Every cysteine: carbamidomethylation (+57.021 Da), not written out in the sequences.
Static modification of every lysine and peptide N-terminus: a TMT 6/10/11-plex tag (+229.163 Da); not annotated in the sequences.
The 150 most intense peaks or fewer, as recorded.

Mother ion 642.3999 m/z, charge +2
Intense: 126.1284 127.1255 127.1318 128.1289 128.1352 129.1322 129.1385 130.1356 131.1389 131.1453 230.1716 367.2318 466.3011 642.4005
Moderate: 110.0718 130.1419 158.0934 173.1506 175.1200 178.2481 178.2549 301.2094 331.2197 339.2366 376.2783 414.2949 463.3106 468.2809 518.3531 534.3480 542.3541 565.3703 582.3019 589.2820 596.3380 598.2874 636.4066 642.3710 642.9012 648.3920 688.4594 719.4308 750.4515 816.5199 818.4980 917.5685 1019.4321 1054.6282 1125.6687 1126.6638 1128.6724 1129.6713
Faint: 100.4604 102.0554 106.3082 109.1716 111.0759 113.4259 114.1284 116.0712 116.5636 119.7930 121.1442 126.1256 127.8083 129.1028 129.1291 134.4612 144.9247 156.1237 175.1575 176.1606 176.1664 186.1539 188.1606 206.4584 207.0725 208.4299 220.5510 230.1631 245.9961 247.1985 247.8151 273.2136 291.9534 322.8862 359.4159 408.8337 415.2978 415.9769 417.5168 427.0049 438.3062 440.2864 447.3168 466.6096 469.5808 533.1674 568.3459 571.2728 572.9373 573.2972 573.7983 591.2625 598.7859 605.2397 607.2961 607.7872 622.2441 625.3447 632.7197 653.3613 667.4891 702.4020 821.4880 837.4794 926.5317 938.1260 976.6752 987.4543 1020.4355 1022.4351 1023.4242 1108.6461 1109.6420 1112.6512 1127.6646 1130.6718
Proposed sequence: HVVANASK (almost certain)
Modified residues: only the fixed ones
Formula: C51[13C]8H100N14[15N]2O15
Theoretical neutral mass: 1282.7763 Da
Backbone bonds with an ion: 7 of 7
From protein: 2-alkenal reductase (Dhaf_4915, B8G0H3)
Protein positions: 130-137
Peptide ends: one end was not made by the enzyme
Order not shown by the fragments: none
Assignments: 110.0718 (imm. H) | 111.0759 (imm. H isotope) | 126.1256 (tag reporter) | 126.1284 (tag reporter) | 127.1255 (tag reporter) | 127.1318 (tag reporter) | 128.1289 (tag reporter) | 128.1352 (tag reporter) | 129.1291 (tag reporter) | 129.1322 (tag reporter) | 129.1385 (tag reporter) | 130.1356 (tag reporter) | 130.1419 (tag reporter) | 131.1389 (tag reporter) | 131.1453 (tag reporter) | 230.1716 (whole tag) | 339.2366 (a1) | 367.2318 (b1) | 376.2783 (y1) | 438.3062 (a2) | 463.3106 (y2) | 466.3011 (b2) | 534.3480 (y3) | 565.3703 (b3) | 636.4066 (b4) | 642.4005 (precursor++) | 642.9012 (precursor++ isotope) | 648.3920 (y4) | 702.4020 (y5-NH3) | 719.4308 (y5) | 750.4515 (b5) | 818.4980 (y6) | 821.4880 (b6) | 917.5685 (y7)

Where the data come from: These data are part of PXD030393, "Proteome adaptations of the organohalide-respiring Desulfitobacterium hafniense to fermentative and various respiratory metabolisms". The sample was sourced from Desulfitobacterium hafniense DCB-2. enzyme=trypsin. For these measurements the instrument was Orbitrap Fusion Lumos and fragmentation was done by HCD.